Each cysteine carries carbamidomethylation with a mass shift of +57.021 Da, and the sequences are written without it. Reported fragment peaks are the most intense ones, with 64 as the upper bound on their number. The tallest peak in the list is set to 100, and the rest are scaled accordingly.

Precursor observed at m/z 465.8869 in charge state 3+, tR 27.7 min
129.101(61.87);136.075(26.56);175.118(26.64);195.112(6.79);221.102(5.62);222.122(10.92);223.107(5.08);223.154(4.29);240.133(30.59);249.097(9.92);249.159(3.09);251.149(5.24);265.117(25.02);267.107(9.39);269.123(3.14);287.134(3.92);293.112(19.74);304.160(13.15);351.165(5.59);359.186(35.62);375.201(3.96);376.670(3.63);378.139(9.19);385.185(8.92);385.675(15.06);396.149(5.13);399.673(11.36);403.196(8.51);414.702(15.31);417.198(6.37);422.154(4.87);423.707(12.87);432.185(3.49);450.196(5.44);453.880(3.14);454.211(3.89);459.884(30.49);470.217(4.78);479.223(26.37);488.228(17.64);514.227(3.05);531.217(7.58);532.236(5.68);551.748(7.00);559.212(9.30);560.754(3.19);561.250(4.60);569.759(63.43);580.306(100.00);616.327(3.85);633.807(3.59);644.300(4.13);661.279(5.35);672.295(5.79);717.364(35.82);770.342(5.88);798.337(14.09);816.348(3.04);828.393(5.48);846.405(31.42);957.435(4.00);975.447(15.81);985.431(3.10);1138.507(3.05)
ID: EKYEEHLYER
ID confidence: 0.99
Formula: C62H90N16O21; Theoretical neutral mass: 1394.6466 Da; Precursor error: -5.6 ppm; Cleavages seen: 8 of 9; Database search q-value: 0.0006; Protein: Glutathione S-transferase class-mu 26 kDa isozyme (P08515); Location: 26-35; Observed mass: 1394.639 Da; Specificity: one end was not made by the enzyme
What each peak is: 136.075 is imm. Y | 175.118 is y1 | 223.154 is int(HL-CO) | 240.133 is b2-H2O | 249.097 is int(EH-H2O) | 251.149 is int(HL) | 265.117 is int(YE-CO) | 267.107 is int(EH) | 287.134 is y2-NH3 | 293.112 is int(YE) | 304.160 is y2 | 359.186 is y5^2 | 378.139 is int(EEH-H2O) | 396.149 is int(EEH) | 399.673 is b6-H2O^2 | 403.196 is b3-H2O | 414.702 is y6-H2O^2 | 422.154 is int(YEE) | 423.707 is y6^2 | 450.196 is y3-NH3 | 459.884 is precursor-H2O^3 | 479.223 is y7-H2O^2 | 488.228 is y7^2 | 532.236 is b4-H2O | 559.212 is int(YEEH) | 560.754 is y8-H2O^2 | 561.250 is y8-NH3^2 | 569.759 is y8^2 | 580.306 is y4 | 633.807 is y9^2 | 661.279 is b5-H2O | 717.364 is y5 | 798.337 is b6-H2O | 816.348 is b6 | 828.393 is y6-H2O | 846.405 is y6 | 957.435 is y7-H2O | 975.447 is y7 | 1138.507 is y8

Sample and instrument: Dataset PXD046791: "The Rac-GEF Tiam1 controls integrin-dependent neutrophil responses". Sample source (organism): Mus musculus. Sample details: material: neutrophils; treatment: fMLP; bait GST-Rac1-G15A; extract: GST-Rac1-G15A pull-down, high-pH reversed-phase fractions. Proteins were subjected to digestion with trypsin. How were the spectra acquired? On Orbitrap Fusion Lumos, using HCD.